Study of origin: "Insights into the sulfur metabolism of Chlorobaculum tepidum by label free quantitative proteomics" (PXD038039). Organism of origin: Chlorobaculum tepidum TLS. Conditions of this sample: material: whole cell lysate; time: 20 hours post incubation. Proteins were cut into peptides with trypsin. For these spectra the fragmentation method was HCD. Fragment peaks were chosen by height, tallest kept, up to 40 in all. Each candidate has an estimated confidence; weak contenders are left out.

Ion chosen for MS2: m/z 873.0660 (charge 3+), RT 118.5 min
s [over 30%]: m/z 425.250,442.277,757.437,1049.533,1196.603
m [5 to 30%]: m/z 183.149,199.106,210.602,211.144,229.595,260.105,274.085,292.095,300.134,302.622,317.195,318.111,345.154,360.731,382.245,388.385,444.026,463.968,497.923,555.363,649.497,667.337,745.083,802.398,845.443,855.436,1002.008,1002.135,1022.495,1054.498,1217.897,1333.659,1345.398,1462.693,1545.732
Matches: {"FGM(ox)SAPSSQVM(ox)EHFGFTAENIAAR": 0.90}
Molecular formula: C113H169N31O37S2
Precursor mass error: +0.9 ppm
Protein match: Transketolase (tkt, Q8KBB9)
Position in protein: 657-680
Precursor neutral mass: 2616.176 Da
Order not shown by the fragments: F1-A5, P6-M11, G15-F16, T17-I21, A22-R24
Assigned peaks: 1196.60 y11, 1049.53 y10, 1022.50 y19-CH4SO++, 1545.73 y14-CH4SO, 1333.66 y12, 1054.50 y19++, 845.44 y8, 292.10 int. GM(ox)S, 1462.69 y13, 274.09 int. GM(ox)S-H2O, 667.34 y12++, 317.20 y3